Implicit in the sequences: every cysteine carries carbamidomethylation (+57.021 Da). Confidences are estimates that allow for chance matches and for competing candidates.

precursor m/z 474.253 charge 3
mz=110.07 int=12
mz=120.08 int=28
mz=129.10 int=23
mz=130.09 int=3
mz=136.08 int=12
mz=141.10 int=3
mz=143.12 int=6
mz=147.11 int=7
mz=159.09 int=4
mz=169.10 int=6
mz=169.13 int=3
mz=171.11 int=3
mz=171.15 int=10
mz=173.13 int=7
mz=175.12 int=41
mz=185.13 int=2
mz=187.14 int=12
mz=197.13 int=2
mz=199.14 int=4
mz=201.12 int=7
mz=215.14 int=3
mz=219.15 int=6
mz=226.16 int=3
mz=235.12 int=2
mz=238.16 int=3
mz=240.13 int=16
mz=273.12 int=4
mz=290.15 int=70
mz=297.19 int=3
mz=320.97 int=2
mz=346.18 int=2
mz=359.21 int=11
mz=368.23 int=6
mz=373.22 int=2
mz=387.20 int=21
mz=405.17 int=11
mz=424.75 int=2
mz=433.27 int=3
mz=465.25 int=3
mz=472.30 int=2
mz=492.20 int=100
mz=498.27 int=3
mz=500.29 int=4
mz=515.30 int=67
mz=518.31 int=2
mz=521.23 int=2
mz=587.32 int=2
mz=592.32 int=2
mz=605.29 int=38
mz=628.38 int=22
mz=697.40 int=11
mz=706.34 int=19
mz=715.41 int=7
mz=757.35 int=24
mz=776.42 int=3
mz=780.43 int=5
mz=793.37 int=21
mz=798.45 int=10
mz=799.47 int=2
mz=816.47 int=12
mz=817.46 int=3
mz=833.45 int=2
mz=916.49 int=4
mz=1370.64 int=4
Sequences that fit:
* KPAAFISTISDDR: 99%
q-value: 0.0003
From protein: ATP citrate synthase (acl1, A0A8S8ZNB4)
Taxon: Sordaria macrospora
Stretches of unproven order: K1-P2
Assignments:
mz=110.07 int=12 (?)
mz=120.08 int=28 (F immonium)
mz=129.10 int=23 (?)
mz=130.09 int=3 (?)
mz=136.08 int=12 (?)
mz=141.10 int=3 (int. PA-CO)
mz=143.12 int=6 (?)
mz=147.11 int=7 (?)
mz=159.09 int=4 (?)
mz=169.10 int=6 (int. PA)
mz=169.13 int=3 (?)
mz=171.11 int=3 (?)
mz=171.15 int=10 (?)
mz=173.13 int=7 (int. IS-CO)
mz=175.12 int=41 (y1)
mz=185.13 int=2 (?)
mz=187.14 int=12 (int. TI-CO)
mz=197.13 int=2 (int. TI-H2O)
mz=199.14 int=4 (?)
mz=201.12 int=7 (int. IS)
mz=215.14 int=3 (int. TI)
mz=219.15 int=6 (?)
mz=226.16 int=3 (b2)
mz=235.12 int=2 (?)
mz=238.16 int=3 (?)
mz=240.13 int=16 (int. PAA)
mz=273.12 int=4 (y2-NH3)
mz=290.15 int=70 (y2)
mz=297.19 int=3 (b3)
mz=320.97 int=2 (?)
mz=346.18 int=2 (?)
mz=359.21 int=11 (?)
mz=368.23 int=6 (b4)
mz=373.22 int=2 (?)
mz=387.20 int=21 (int. PAAF)
mz=405.17 int=11 (y3)
mz=424.75 int=2 (?)
mz=433.27 int=3 (?)
mz=465.25 int=3 (?)
mz=472.30 int=2 (?)
mz=492.20 int=100 (y4)
mz=498.27 int=3 (b5-NH3)
mz=500.29 int=4 (int. PAAFI)
mz=515.30 int=67 (b5)
mz=518.31 int=2 (?)
mz=521.23 int=2 (?)
mz=587.32 int=2 (int. PAAFIS)
mz=592.32 int=2 (?)
mz=605.29 int=38 (y5)
mz=628.38 int=22 (b6)
mz=697.40 int=11 (b7-H2O)
mz=706.34 int=19 (y6)
mz=715.41 int=7 (b7)
mz=757.35 int=24 (?)
mz=776.42 int=3 (?)
mz=780.43 int=5 (?)
mz=793.37 int=21 (y7)
mz=798.45 int=10 (b8-H2O)
mz=799.47 int=2 (?)
mz=816.47 int=12 (b8)
mz=817.46 int=3 (?)
mz=833.45 int=2 (?)
mz=916.49 int=4 (?)
mz=1370.64 int=4 (?)

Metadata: Taxon: Sordaria macrospora. Recorded for this sample: material: mycelium; medium: biomalt maize medium (BMM), liquid; time: 3 days growth; extract: anti-TagRFP-T pulldown, in-gel tryptic digest. For digestion, trypsin was used. The mass spectrometer was Q Exactive HF. Where isotope peaks gave a fragment's charge, it was converted to its singly charged m/z.